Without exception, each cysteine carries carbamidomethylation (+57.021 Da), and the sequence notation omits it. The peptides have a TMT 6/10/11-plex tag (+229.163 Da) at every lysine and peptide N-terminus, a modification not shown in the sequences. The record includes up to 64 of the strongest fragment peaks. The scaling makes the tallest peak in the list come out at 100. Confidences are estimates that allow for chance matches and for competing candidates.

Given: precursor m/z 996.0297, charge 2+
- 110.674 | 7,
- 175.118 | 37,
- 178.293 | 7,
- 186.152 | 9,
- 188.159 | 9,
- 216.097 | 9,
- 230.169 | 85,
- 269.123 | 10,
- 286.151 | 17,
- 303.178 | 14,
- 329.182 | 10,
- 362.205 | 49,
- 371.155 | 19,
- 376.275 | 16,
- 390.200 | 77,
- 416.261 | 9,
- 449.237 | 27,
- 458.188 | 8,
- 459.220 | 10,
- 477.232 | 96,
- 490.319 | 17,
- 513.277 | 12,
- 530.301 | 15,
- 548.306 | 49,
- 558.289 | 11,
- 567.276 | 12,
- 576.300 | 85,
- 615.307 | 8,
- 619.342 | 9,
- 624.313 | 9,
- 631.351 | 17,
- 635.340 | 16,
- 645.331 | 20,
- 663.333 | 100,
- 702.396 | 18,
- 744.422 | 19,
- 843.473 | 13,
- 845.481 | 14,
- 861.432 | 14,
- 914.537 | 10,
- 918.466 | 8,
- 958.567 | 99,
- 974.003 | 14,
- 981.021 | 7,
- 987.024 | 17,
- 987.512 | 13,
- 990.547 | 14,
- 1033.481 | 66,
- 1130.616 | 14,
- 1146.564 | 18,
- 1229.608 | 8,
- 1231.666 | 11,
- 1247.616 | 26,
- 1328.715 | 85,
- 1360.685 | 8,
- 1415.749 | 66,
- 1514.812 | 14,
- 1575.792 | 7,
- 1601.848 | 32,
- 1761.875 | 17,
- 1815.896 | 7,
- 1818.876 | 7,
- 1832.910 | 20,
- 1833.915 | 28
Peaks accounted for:
175.118 y1 +R
303.178 y2 +Q
416.261 y3 +I
530.301 y4 +N
631.351 y5 +T
845.481 y7 +TI
958.567 y8 +L
1130.616 y10 +GD
1231.666 y11 +T
1328.715 y12 +P
1415.749 y13 +S
1514.812 y14 +V
1601.848 y15 +S
390.200 b1 +C
477.232 b2 +S
576.300 b3 +V
663.333 b4 +S
861.432 b6 +PT
1033.481 b8 +GD
1146.564 b9 +L
1247.616 b10 +T
1360.685 b11 +I
1575.792 b13 +TN
286.151 y2-NH3
513.277 y4-NH3
459.220 b2-H2O
558.289 b3-H2O
1229.608 b10-H2O
362.205 a1
449.237 a2
548.306 a3
635.340 a4
987.024 parent-H2O++
987.512 parent-NH3++
216.097 int TN
329.182 int ITN
371.155 int PTGD
230.169 intact tag
Best candidate: CSVSPTGDLTITNIQR
Estimated probability: 0.90
Molecular formula: C80[13C]4H144N23[15N]O29S | Theoretical neutral mass: 1990.0356 Da | Share of listed intensity explained: 80% | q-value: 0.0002 | Measured neutral mass: 1990.045 Da | Order not shown by the fragments: G7-D8

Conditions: Organisms in this study: Homo sapiens and Mus musculus. Experimental condition: method: TMT isobaric labelling, high pH reversed-phase fractionation, nanoLC-MS/MS DDA; fraction: fraction 10. Proteins were cut into peptides with trypsin. Fragmentation technique: HCD.